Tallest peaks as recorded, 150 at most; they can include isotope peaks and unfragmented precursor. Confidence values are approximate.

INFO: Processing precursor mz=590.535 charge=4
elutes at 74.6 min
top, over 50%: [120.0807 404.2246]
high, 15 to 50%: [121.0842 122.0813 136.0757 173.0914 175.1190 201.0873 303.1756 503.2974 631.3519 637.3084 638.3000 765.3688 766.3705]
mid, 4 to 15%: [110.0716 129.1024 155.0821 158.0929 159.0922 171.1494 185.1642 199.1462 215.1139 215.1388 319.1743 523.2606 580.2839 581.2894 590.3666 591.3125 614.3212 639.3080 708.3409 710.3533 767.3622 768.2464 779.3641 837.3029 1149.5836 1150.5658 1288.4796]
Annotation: y1 175.1190 | y3 303.1756 | y4 404.2246 | y5 503.2974 | y6 631.3519 | b2 201.0873 | y1-NH3 158.0929 | y2-NH3 215.1139 | y6-NH3 614.3212 | a2 173.0914 | immonium Y 136.0757 | immonium W 159.0922
Sequence: AEAESWYQTKYEELQVTAGR
Conf.: fairly confident, 90%
Other contenders: none close
Modified residues: none; Bond coverage: 6 of 19; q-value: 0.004; Order taken from the database: A1-E2, A3-L14, A18-G19
Another precursor seems to contribute: FSSC[Carbamidomethyl]GGGGGSFGAGGGFGSR, charge 3, m/z 589.25; its peaks: y3 319.1743 | y5 523.2606 | y6 580.2839 | y7 637.3084 | y8 708.3409 | y9 765.3688

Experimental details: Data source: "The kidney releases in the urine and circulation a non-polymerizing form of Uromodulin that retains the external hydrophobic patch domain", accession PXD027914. Sample organism: Homo sapiens. Protein cleavage by trypsin. Ions fragmented via HCD.